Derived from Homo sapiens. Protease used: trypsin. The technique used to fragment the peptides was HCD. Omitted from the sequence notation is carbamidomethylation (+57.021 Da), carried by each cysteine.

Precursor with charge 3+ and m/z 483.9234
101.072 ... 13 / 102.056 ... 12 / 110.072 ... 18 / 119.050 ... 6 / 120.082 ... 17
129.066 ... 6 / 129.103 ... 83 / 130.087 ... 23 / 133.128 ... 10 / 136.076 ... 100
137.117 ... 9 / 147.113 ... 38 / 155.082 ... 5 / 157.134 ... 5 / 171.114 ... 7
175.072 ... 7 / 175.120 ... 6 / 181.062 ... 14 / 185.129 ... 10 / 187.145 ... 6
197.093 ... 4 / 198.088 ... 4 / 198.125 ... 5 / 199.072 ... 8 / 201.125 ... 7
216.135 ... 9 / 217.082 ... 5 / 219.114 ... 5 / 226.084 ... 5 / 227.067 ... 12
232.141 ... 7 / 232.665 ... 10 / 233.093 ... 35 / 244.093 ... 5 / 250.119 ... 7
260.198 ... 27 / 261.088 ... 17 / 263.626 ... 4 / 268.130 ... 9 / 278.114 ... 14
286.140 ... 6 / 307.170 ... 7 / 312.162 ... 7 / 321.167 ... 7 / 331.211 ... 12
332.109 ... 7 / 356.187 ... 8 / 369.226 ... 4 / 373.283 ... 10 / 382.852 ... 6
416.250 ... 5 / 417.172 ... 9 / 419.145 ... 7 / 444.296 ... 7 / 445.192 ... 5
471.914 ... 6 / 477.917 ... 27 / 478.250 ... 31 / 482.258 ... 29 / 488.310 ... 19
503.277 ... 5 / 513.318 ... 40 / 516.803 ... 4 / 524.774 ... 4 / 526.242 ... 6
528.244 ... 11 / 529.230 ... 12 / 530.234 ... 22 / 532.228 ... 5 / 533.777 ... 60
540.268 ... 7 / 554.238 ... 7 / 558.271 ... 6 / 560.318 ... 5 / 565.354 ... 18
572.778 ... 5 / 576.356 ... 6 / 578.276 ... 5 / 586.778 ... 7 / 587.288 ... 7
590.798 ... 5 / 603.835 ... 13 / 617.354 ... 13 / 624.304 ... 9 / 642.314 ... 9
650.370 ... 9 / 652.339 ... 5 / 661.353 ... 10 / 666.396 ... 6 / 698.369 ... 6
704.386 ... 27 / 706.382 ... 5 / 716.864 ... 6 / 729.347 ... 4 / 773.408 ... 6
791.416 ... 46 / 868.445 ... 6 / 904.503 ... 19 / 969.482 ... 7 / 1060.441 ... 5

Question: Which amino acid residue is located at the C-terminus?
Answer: K = lysine.

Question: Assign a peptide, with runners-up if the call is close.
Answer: QDSSKLSSEDILK [confident, 99%]

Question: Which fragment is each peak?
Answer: 101.072 is a1, 102.056 is imm E, 129.103 is y1-H2O, 130.087 is y1-NH3, 147.113 is y1, 187.145 is y3++, 226.084 is b2-H2O, 227.067 is b2-NH3, 244.093 is b2, 260.198 is y2, 321.167 is b6-H2O++, 332.109 is internal SED, 373.283 is y3, 416.250 is internal SSKL, 419.145 is internal SSED, 445.192 is internal SEDI, 477.917 is precursor-H2O+++, 478.250 is precursor-NH3+++, 488.310 is y4, 516.803 is y9++, 528.244 is b5-H2O, 529.230 is b5-NH3, 530.234 is b10-H2O++, 560.318 is y10++, 586.778 is b11-H2O++, 603.835 is y11++, 617.354 is y5, 642.314 is b6-NH3, 652.339 is y12-H2O++, 661.353 is y12++, 704.386 is y6, 729.347 is b7-NH3, 773.408 is y7-H2O, 791.416 is y7, 904.503 is y8, 1060.441 is b10-NH3